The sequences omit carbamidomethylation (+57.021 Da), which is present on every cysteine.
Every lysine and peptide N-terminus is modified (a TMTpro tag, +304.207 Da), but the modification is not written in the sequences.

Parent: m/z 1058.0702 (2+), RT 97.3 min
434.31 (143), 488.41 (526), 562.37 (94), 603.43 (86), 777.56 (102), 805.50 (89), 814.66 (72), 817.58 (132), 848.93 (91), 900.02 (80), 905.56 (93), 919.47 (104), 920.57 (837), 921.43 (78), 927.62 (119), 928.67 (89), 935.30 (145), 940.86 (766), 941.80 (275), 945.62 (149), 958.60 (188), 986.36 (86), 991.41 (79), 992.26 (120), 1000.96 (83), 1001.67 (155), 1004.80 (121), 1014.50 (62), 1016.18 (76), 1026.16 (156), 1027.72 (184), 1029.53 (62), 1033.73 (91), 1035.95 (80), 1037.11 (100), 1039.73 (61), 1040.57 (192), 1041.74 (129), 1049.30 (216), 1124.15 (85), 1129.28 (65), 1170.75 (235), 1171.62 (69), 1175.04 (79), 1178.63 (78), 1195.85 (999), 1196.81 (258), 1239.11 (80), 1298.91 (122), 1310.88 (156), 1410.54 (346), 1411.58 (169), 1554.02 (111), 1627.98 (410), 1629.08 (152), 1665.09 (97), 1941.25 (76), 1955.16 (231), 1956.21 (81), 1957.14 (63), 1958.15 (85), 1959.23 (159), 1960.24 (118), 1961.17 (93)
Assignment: EQGWDHIQTIDSLLR (confidence 0.99)
PTMs: only the fixed ones
Chemical formula: C87[13C]7H148N24[15N]2O29
Bond coverage: 9 of 14
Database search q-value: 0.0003
Organism: Homo sapiens
Neutral mass: 2114.126 Da
Order taken from the database: G3-W4, H6-I7, T9-I10, S12-L14
Annotation: 434.31 b1, 488.41 y4, 562.37 b2, 603.43 y5, 777.56 a4 or y13^2, 805.50 b4, 814.66 b11^2, 817.58 y7, 920.57 b5, 921.43 b5 M+1, 927.62 y8-H2O, 945.62 y8, 1029.53 a6, 1039.73 b6-H2O, 1040.57 b6-NH3, 1049.30 precursor-H2O^2, 1170.75 b7, 1171.62 b7 M+1, 1178.63 y10-NH3, 1195.85 y10, 1196.81 y10 M+1, 1298.91 b8, 1310.88 y11, 1554.02 y13, 1627.98 b11, 1629.08 b11 M+1, 1941.25 b14

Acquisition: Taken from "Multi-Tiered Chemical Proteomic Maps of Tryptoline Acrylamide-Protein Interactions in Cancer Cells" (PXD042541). Taxon: Homo sapiens. Sample conditions: strain: Ramos; material: cells. The peptides come from proteins digested with trypsin. The experiment used CID for fragmentation. Fragments were measured at unit resolution, so match them within 0.5 m/z.